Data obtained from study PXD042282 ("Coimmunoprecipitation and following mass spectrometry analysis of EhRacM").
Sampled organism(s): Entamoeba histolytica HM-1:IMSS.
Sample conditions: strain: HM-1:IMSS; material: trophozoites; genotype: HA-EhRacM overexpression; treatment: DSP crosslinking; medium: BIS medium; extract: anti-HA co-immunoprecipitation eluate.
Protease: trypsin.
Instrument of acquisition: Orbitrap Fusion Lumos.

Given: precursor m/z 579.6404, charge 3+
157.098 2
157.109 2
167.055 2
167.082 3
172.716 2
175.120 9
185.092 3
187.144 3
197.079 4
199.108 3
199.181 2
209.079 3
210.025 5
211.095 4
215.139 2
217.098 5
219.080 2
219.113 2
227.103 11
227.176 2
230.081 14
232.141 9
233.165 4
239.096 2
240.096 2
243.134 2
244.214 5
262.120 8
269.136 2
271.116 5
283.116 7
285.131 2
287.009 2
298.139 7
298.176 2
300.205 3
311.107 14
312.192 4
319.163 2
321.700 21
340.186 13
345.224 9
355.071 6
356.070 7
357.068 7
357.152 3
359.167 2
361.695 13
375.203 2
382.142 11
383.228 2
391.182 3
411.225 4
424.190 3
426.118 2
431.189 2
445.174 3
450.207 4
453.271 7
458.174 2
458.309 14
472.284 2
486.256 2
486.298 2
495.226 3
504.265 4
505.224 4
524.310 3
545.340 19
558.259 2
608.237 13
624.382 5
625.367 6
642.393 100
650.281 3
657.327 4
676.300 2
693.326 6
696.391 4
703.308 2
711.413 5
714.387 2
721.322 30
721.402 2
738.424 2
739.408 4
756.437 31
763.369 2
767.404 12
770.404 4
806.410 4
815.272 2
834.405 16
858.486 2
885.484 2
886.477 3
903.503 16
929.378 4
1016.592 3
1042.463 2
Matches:
  YM[+15.9949]APEILFNPSLIGR | near certain, 99%
Elemental formula: C80H125N19O22S
Monoisotopic mass: 1735.8967 Da
Error: +1.5 ppm
Cleavages seen: 12 of 14
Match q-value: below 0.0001
From protein: Actin-related protein 2 (EHI_111050, C4M5I6)
Location: 252-266
Protein's organism: Entamoeba histolytica
Observed mass: 1735.899 Da
Residues whose order the peaks leave open: Y1-M2, P4-E5
Identified fragments:
int(PS-CO) 157.098
y(1)-H2O 157.109
int(PS-H2O) 167.082
y(1) 175.120
int(PS) 185.092
int(PE-CO) 199.108
int(IL-CO) 199.181
int(EI-CO) 215.139
int(M[+15.9949]A) 219.080
int(PE) 227.103
int(IL) 227.176
y(2) 232.141
int(EI) 243.134
int(FN) 262.120
int(APE) 298.139
int(PSL) 298.176
b(2) 311.107
y(6)++ 321.700
int(PEI) 340.186
y(3) 345.224
int(LFN) 375.203
b(3) 382.142
int(APEI) 411.225
int(M[+15.9949]APE) 445.174
int(PEIL) 453.271
y(4) 458.309
y(5) 545.340
b(5) 608.237
y(6)-H2O 624.382
y(6)-NH3 625.367
y(6) 642.393
b(6)-CH4SO 657.327
a(6) 693.326
b(6)-H2O 703.308
b(6) 721.322
y(7)-H2O 738.424
y(7)-NH3 739.408
y(7) 756.437
b(7)-CH4SO 770.404
a(7) 806.410
b(7) 834.405
y(8)-H2O 885.484
y(8)-NH3 886.477
y(8) 903.503
y(9) 1016.592